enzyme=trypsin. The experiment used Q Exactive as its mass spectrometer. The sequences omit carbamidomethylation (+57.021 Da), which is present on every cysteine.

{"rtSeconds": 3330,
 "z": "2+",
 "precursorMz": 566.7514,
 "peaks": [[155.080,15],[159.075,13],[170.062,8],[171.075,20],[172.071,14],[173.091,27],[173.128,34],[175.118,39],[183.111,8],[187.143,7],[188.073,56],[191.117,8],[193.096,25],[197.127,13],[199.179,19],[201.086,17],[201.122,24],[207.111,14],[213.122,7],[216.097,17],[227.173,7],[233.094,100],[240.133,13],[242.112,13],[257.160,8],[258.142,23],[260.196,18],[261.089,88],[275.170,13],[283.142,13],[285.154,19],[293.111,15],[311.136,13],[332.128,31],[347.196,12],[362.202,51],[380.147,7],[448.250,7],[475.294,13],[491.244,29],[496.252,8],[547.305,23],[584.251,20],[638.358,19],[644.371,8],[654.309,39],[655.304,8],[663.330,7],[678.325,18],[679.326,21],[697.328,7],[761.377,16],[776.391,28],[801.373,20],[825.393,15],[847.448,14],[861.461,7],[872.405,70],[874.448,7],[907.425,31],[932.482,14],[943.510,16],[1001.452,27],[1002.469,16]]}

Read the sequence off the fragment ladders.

The 2+ precursor at m/z 566.7514 corresponds to a neutral mass of 1131.488 Da.

y series, read from the C-terminus, starting from water plus a proton (19.018):
y2 275.170: +256.152 = a gap that may be K + Q (this step gives no order)
y3 362.202: +87.032 = S
y4 491.244: +129.042 = E
y5 654.309: +163.065 = Y
y6 801.373: +147.064 = F
y7 872.405: +71.032 = A
y8 1001.452: +129.047 = E
From the last y ion up to MH+: 131.04 = M

The b ladder begins at 1.007 (a proton) and is read from the N-terminus:
b2 261.089: +260.082 = a gap that may be E + M (this step gives no order)
b3 332.128: +71.039 = A

From these steps alone: MEAFYES<256.152>.

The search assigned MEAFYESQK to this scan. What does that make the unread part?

256.152: QK, 256.154 by calculation
The peptide's calculated mass is 1131.491 Da.

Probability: 99%
Annotated peaks: 233.094 is a2, 257.160 is y2-H2O, 258.142 is y2-NH3, 261.089 is b2, 275.170 is y2, 332.128 is b3, 362.202 is y3, 491.244 is y4, 654.309 is y5, 801.373 is y6, 872.405 is y7, 1001.452 is y8